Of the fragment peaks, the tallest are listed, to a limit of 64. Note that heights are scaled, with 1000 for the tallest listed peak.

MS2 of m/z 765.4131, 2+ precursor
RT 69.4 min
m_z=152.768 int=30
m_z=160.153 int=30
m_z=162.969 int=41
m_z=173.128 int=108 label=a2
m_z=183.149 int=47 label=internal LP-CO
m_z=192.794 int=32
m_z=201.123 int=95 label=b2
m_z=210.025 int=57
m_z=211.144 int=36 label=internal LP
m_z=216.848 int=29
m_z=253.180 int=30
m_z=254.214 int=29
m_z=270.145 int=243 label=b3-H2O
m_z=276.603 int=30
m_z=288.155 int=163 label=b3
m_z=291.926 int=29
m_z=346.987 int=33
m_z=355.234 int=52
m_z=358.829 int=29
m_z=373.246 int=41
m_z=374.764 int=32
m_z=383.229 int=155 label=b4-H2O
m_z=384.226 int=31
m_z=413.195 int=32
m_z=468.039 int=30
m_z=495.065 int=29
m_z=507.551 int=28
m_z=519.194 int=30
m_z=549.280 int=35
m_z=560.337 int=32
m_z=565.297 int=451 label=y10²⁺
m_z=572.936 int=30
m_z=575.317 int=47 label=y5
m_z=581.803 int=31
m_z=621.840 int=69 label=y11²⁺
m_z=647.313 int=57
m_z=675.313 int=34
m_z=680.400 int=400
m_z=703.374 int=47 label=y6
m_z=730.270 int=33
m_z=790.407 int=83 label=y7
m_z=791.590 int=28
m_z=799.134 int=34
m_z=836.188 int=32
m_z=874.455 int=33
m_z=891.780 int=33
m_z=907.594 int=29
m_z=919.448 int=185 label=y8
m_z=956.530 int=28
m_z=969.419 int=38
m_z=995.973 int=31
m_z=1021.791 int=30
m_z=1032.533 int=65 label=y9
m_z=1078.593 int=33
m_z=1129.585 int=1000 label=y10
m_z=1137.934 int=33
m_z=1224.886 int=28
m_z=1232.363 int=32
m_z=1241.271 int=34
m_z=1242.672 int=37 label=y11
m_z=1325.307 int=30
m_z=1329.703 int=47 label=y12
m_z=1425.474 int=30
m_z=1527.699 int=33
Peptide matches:
1. SLSLPIESQSLAER [0.99]
Precursor mass error: +1.3 ppm
Bond coverage: 8 of 13
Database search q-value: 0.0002
Source protein: Type IV pilus assembly family protein (cbdbA1309, A0A916KN58)
Residues: 193-206
Protein's organism: Dehalococcoides mccartyi
Measured neutral mass: 1528.812 Da
Order not fixed by the main ion series: S1-L2, S10-R14

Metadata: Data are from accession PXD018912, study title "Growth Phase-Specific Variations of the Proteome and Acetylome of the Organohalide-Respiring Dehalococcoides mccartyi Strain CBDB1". The sample comes from Dehalococcoides mccartyi CBDB1. Protein cleavage by trypsin.